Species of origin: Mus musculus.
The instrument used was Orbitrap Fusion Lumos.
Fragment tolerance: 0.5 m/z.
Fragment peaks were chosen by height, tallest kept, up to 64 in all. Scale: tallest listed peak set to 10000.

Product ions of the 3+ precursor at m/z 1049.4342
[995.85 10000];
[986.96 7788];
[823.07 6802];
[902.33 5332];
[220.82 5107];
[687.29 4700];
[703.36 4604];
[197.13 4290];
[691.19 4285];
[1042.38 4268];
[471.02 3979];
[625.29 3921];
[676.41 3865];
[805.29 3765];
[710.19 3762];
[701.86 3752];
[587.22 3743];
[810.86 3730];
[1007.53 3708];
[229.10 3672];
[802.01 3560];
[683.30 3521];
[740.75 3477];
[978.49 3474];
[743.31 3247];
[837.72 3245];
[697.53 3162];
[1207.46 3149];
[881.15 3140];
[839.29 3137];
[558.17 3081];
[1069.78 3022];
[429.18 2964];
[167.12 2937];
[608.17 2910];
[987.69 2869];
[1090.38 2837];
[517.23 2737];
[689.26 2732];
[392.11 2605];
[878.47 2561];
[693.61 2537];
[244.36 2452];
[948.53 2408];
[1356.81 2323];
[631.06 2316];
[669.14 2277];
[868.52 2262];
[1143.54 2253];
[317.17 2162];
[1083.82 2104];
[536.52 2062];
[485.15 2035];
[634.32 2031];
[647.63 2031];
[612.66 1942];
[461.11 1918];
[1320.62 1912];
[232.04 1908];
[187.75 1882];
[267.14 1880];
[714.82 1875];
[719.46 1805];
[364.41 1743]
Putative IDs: no peptide assigned
Measured neutral mass: 3145.281 Da